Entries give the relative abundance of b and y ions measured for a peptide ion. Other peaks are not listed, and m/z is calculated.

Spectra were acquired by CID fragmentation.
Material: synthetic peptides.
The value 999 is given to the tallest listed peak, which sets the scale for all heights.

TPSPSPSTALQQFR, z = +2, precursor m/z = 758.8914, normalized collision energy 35
> 286.140;70 b3
> 322.187;80 y2
> 383.193;20 b4
> 432.240;20 y7^2
> 450.246;130 y3
> 470.225;110 b5
> 475.756;10 y8^2
> 524.283;709 y9^2
> 567.799;180 y10^2
> 578.305;260 y4
> 616.325;769 y11^2
> 654.309;30 b7
> 659.841;879 y12^2
> 691.389;260 y5
> 708.367;290 y13^2
> 762.426;110 y6
> 826.394;20 b9
> 863.473;200 y7
> 939.478;30 b10
> 950.505;150 y8
> 1047.558;999 y9
> 1067.537;30 b11
> 1134.590;230 y10
> 1195.595;20 b12
> 1231.643;599 y11
> 1318.675;240 y12
> 1342.664;20 b13

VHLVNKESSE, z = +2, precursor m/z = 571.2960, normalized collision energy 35
> 235.092;70 y2
> 237.135;599 b2
> 322.124;40 y3
> 346.216;20 b6^2
> 350.219;509 b3
> 396.690;10 y7^2
> 449.287;130 b4
> 451.167;40 y4
> 454.253;40 b8^2
> 497.769;140 b9^2
> 521.762;689 y9^2
> 563.330;320 b5
> 691.425;10 b6
> 693.305;280 y6
> 792.373;569 y7
> 820.468;50 b7
> 905.457;999 y8
> 907.500;220 b8
> 994.532;20 b9

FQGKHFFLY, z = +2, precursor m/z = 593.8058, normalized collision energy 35
> 182.081;30 y1
> 276.134;150 b2
> 295.165;130 y2
> 333.156;20 b3
> 442.234;20 y3
> 446.727;110 b7^2
> 456.242;30 y7^2
> 461.251;10 b4
> 503.269;999 b8^2
> 520.272;40 y8^2
> 726.361;50 y5
> 745.378;100 b6
> 892.446;190 b7
> 911.477;310 y7
> 1005.531;60 b8

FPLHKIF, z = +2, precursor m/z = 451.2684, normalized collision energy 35
> 166.086;170 y1
> 245.128;130 b2
> 272.666;20 y4^2
> 279.170;80 y2
> 312.187;40 b5^2
> 329.208;170 y5^2
> 358.213;50 b3
> 368.729;509 b6^2
> 377.734;999 y6^2
> 407.265;120 y3
> 495.271;70 b4
> 544.324;240 y4
> 623.366;140 b5
> 657.408;280 y5
> 736.450;200 b6
> 754.461;130 y6

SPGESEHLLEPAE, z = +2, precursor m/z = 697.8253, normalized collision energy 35
> 219.098;40 y2
> 316.150;370 y3
> 371.156;10 b4
> 445.193;60 y4
> 475.733;10 b9^2
> 540.254;30 b10^2
> 558.277;20 y5
> 588.780;120 b11^2
> 605.783;20 y11^2
> 624.299;220 b12^2
> 654.309;20 y12^2
> 671.361;40 y6
> 724.290;20 b7
> 808.420;20 y7
> 837.374;50 b8
> 937.463;20 y8
> 950.458;260 b9
> 1024.495;30 y9
> 1079.500;999 b10
> 1247.590;40 b12

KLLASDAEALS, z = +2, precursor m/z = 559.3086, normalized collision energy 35
> 219.134;50 y2
> 242.186;10 b2
> 290.171;20 y3
> 355.270;30 b3
> 419.214;10 y4
> 426.307;60 b4
> 450.245;280 b9^2
> 506.787;999 b10^2
> 513.340;40 b5
> 605.278;10 y6
> 628.366;10 b6
> 692.310;30 y7
> 699.404;20 b7
> 763.347;20 y8
> 828.446;70 b8
> 899.483;549 b9
> 1012.567;60 b10

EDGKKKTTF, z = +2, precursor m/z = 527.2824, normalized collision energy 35
> 166.086;36 y1
> 245.077;36 b2
> 267.134;91 y2
> 279.648;36 b5^2
> 368.182;54 y3
> 376.737;73 y6^2
> 394.219;54 b7^2
> 405.248;999 y7^2
> 430.193;145 b4
> 444.743;363 b8^2
> 462.761;254 y8^2
> 496.277;472 y4
> 624.372;164 y5
> 686.383;73 b6
> 752.466;36 y6
> 787.431;36 b7
> 888.479;54 b8
> 924.515;36 y8

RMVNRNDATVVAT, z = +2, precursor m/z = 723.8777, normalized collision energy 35
> 386.206;60 b6^2
> 387.217;20 b3
> 443.719;999 b7^2
> 479.238;50 b8^2
> 490.287;20 y5
> 501.260;30 b4
> 529.762;40 b9^2
> 530.773;40 y10^2
> 579.296;230 b10^2
> 628.830;460 b11^2
> 645.827;10 y12^2
> 657.361;50 b5
> 664.349;380 b12^2
> 771.404;20 b6
> 886.431;120 b7
> 1159.607;10 y11
> 1290.647;40 y12

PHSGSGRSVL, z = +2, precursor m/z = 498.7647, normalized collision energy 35
> 235.119;999 b2
> 322.151;50 b3
> 383.683;20 b8^2
> 433.217;360 b9^2
> 450.238;559 y9^2
> 466.204;290 b5
> 474.303;40 y4
> 531.325;20 y5
> 618.357;40 y6
> 675.378;220 y7
> 762.410;939 y8
> 865.427;20 b9
> 899.469;20 y9

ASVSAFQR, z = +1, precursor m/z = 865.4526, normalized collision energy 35
> 258.145;42 b3
> 303.178;135 y2
> 345.177;52 b4
> 416.214;999 b5
> 450.246;239 y3
> 521.283;395 y4
> 563.282;208 b6
> 608.315;343 y5
> 691.341;187 b7
> 707.383;364 y6
> 794.416;156 y7

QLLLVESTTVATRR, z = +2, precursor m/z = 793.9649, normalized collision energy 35
> 242.150;115 b2
> 331.220;115 y2
> 355.234;384 b3
> 402.738;77 y7^2
> 432.268;77 y3
> 446.254;269 y8^2
> 468.318;154 b4
> 503.305;230 y4
> 560.309;115 y10^2
> 567.386;154 b5
> 602.373;192 y5
> 616.852;230 y11^2
> 673.394;384 y12^2
> 696.429;115 b6
> 703.421;192 y6
> 706.909;192 b13^2
> 729.936;999 y13^2
> 804.469;38 y7
> 891.501;538 y8
> 985.556;154 b9
> 1020.543;192 y9
> 1084.625;154 b10
> 1119.612;269 y10
> 1155.662;115 b11
> 1232.696;77 y11
> 1345.780;77 y12
> 1412.811;538 b13
> 1458.864;38 y13